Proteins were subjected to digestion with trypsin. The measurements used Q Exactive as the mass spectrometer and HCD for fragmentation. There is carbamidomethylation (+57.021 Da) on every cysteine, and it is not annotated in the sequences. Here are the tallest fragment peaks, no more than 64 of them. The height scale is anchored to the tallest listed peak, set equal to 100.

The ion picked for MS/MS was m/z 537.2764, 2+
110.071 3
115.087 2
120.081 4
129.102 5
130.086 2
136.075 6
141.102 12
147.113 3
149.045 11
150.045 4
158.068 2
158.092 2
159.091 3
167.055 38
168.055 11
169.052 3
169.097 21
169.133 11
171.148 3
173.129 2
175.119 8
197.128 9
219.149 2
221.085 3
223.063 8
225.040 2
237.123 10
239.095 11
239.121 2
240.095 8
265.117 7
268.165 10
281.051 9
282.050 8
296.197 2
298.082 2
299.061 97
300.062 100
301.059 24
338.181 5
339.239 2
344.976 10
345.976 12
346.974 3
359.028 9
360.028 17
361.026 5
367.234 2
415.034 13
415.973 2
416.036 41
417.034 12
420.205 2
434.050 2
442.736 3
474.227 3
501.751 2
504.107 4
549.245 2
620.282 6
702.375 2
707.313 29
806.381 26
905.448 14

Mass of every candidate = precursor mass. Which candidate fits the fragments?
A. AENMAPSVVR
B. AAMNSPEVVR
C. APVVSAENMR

C fits best.

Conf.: secure
Identified fragments:
707.313  y(6)
806.381  y(7)
169.097  b(2)
905.448  y(8)
141.102  a(2)
268.165  b(3)
175.119  y(1)
620.282  y(5)
158.092  y(1)-NH3
549.245  y(4)
420.205  y(3)
367.234  b(4)
339.239  a(4)
501.751  y(9)^2